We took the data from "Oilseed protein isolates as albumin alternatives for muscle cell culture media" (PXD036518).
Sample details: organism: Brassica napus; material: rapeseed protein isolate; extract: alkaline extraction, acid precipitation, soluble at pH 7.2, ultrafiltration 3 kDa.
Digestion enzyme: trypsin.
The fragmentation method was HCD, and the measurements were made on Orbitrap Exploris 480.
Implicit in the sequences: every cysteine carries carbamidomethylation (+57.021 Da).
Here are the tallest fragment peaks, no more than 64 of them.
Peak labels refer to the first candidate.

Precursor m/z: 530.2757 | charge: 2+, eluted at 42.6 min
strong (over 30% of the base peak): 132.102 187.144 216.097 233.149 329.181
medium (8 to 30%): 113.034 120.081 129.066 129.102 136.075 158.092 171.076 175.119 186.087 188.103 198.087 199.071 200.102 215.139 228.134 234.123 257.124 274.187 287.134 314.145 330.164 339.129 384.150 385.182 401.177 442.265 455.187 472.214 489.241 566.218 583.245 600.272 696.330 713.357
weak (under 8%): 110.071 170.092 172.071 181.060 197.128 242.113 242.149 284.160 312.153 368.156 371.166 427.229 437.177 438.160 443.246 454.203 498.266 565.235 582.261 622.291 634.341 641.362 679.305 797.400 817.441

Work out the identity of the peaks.
132.102  y1
158.092  internal-NA-CO
186.087  internal-NA
188.103  a2
198.087  b2-H2O
199.071  b2-NH3
200.102  internal-AQ
215.139  y2-H2O
216.097  b2
228.134  internal-IN
233.149  y2
242.149  internal-QI
257.124  internal-ANA
287.134  b3
314.145  internal-NAQ
329.181  y3-H2O
330.164  y3-NH3
371.166  internal-NANA
384.150  b4-NH3
385.182  internal-ANAQ
401.177  b4
427.229  internal-NAQI
442.265  y4-H2O
443.246  y4-NH3
454.203  b5-H2O
455.187  b5-NH3
472.214  b5
582.261  b6-H2O
583.245  b6-NH3
600.272  b6
641.362  y6-H2O
696.330  b7-NH3
713.357  b7

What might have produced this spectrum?
TNANAQINTL
Reliability: firm
Could also be: n/a

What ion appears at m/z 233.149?
m/z 233.149 corresponds to y2, i.e. the last 2 residues (TL), charge 1+.

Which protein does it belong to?
Cruciferin BnC1 (BnC1, P33523, Brassica napus), residues 426 to 435; it is shared, with other genes numbering 14.

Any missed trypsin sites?
Missed sites: 0.

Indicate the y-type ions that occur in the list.
y1 and y2.